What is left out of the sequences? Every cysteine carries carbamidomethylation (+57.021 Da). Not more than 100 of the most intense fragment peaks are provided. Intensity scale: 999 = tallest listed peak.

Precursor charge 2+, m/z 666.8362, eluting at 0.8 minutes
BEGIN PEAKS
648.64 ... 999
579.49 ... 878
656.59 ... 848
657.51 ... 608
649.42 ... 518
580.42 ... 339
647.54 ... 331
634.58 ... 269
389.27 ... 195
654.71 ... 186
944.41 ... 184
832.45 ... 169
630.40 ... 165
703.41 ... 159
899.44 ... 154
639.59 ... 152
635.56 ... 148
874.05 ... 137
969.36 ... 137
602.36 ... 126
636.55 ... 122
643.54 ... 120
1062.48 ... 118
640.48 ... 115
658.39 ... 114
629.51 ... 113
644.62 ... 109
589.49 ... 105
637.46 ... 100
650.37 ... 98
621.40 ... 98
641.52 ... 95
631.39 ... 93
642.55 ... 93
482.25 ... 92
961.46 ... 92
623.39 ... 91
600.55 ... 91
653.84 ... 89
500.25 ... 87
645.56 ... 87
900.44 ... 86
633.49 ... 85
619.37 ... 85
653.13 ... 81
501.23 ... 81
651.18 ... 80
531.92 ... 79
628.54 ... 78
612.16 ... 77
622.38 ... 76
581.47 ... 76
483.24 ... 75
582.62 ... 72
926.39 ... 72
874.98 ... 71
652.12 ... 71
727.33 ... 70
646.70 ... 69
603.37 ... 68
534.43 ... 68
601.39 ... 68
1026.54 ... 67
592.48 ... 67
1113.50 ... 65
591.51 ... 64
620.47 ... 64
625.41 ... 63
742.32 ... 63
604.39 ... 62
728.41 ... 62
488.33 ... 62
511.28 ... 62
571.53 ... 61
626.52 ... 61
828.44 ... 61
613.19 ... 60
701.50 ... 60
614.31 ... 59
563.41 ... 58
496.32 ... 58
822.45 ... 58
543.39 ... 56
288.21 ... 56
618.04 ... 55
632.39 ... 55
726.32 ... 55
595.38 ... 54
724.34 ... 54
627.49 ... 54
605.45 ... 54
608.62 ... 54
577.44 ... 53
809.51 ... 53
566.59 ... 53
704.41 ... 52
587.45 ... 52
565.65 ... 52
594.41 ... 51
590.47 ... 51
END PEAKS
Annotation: 288.21 is y2 +LR, 389.27 is y3 +T, 488.33 is y4 +V, 602.36 is y5 +N, 703.41 is y6 +T, 832.45 is y7 +E, 961.46 is y8 +E, 1062.48 is y9 +T, 589.49 is y10++ +D, 501.23 is b4, 630.40 is b5 +E, 944.41 is b8 +TNV, 612.16 is b5-H2O, 926.39 is b8-H2O, 704.41 is y6 iso1
Sequence: (ac)-LDTEETNVTLR (prob. 0.80)
Neutral mass: 1331.658 Da

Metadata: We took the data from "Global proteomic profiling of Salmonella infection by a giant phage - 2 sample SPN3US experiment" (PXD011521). Proteolysis: trypsin. Spectra were acquired on LTQ Orbitrap Velos. Expect fragment mass errors of up to 0.5 m/z.